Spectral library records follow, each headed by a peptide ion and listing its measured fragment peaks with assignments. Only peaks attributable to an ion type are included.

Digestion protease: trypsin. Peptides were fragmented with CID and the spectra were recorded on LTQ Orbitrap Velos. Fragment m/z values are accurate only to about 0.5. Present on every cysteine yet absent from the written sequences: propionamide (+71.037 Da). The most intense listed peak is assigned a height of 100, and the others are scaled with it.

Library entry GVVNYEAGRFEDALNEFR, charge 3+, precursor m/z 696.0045
533.41 (11) b5; 547.39 (9) b10^2+ or y4-H2O;
565.32 (28) y4; 611.93 (19) b11^2+;
644.06 (47) y16^3+; 669.40 (15) b12^2+;
677.45 (44) y11^2+; 712.99 (27) y12^2+;
749.54 (10) y6; 761.59 (30) b14^2+;
777.58 (66) y13^2+; 859.05 (50) y14^2+;
864.48 (21) y7; 882.89 (13) b16^2+;
916.19 (100) y15^2+; 956.76 (17) b17^2+ or y16-H2O^2+;
965.68 (62) y16^2+
Posterior probability: 99%

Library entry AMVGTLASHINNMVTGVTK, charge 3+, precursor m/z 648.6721
203.05 (4) b2; 505.27 (5) y5;
573.12 (3) b6; 575.54 (25) y17-H2O^3+ or y17-NH3^3+;
581.56 (9) y17^3+; 604.24 (13) y6;
607.54 (5) y11^2+; 625.16 (3) y18^3+;
671.00 (8) b13^2+; 686.54 (16) y13^2+;
720.55 (6) b14^2+; 735.46 (4) y7;
743.07 (17) y14^2+; 793.65 (14) y15^2+;
813.23 (18) y16-H2O^2+ or y16-NH3^2+; 822.17 (79) y16^2+;
849.25 (10) y8 or b17^2+; 862.71 (43) y17-H2O^2+ or y17-NH3^2+;
871.67 (100) y17^2+
Posterior probability: 99%